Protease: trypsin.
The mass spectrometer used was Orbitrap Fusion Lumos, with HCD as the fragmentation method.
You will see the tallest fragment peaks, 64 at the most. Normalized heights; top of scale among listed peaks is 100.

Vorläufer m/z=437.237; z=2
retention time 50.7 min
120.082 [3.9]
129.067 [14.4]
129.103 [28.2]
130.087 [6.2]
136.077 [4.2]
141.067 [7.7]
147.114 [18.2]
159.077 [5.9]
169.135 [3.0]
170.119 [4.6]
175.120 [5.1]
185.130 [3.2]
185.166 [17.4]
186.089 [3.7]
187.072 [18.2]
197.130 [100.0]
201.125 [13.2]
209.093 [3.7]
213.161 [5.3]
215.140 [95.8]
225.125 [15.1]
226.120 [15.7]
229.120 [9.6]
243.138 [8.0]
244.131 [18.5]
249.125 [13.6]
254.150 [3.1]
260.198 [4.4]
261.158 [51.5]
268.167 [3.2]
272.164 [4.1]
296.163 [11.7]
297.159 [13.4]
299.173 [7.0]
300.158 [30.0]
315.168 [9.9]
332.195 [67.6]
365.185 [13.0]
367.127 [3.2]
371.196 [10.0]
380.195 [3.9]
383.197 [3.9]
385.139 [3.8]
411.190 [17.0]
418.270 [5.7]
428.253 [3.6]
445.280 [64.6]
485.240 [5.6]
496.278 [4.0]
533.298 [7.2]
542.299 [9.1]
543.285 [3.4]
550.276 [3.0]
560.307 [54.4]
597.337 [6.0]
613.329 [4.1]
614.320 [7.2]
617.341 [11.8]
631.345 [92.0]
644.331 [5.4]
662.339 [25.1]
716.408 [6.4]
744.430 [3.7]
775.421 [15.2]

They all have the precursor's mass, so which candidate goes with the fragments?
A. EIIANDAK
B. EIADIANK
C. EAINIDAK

B, namely EIADIANK.

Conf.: 99%
Identified fragments:
* 147.114 = y1
* 261.158 = y2
* 332.195 = y3
* 445.280 = y4
* 560.307 = y5
* 631.345 = y6
* 744.430 = y7
* 243.138 = b2
* 613.329 = b6
* 129.103 = y1-H2O
* 130.087 = y1-NH3
* 244.131 = y2-NH3
* 315.168 = y3-NH3
* 428.253 = y4-NH3
* 542.299 = y5-H2O
* 543.285 = y5-NH3
* 614.320 = y6-NH3
* 225.125 = b2-H2O
* 296.163 = b3-H2O
* 411.190 = b4-H2O
* 215.140 = a2
* 159.077 = int. AD-CO
* 185.130 = int. IA
* 186.089 = int. AN
* 187.072 = int. AD
* 201.125 = int. DI-CO
* 229.120 = int. DI
* 299.173 = int. IAN
* 300.158 = int. IAD
* 371.196 = int. ADIA